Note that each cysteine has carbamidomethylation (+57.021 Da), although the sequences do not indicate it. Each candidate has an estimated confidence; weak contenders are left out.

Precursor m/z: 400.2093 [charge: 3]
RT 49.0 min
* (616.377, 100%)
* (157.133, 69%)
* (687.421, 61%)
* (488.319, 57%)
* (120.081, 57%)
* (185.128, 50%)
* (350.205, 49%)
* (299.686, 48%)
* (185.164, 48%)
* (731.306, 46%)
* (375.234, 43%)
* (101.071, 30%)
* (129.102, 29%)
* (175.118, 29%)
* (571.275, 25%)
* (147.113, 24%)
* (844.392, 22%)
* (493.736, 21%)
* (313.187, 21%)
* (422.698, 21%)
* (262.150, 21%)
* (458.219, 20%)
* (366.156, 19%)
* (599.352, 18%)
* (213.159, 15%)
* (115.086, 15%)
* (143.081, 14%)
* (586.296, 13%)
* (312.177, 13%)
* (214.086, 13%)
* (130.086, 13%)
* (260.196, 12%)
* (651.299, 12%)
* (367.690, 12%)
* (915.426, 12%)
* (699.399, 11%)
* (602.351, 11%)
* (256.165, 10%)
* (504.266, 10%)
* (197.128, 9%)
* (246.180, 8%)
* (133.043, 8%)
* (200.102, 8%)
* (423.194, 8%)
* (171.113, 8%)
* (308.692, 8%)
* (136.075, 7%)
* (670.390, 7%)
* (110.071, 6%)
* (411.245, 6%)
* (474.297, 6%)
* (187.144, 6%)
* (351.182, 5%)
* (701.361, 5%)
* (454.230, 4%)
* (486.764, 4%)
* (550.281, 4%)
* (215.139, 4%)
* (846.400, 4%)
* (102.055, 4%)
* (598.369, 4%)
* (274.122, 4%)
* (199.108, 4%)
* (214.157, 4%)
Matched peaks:
y1 +R	175.118
y2 +H	312.177
y3 +V	411.245
y4 +C	571.275
y5 +C	731.306
y5++	366.156
y6 +L	844.392
y6++	422.698
y7 +A	915.426
y7++	458.219
y8++ +A	493.736
y9++ +L	550.281
b2 +VL	213.159
a2	185.164
internal LAA	256.165
immonium H	110.071
immonium C(cam)	133.043
Sequences that fit:
1) VLAALCCVHR (confident)
Modifications: only the fixed ones; Elemental formula: C50H87N17O13S2; Calculated mass: 1197.6111 Da; Error: -4.2 ppm; Cleavages seen: 9 of 9; Residues whose order the peaks leave open: none

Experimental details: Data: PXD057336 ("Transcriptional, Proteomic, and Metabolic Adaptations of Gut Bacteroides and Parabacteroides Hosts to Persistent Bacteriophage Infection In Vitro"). Digestion enzyme: trypsin. These are HCD spectra acquired on Orbitrap Exploris 480.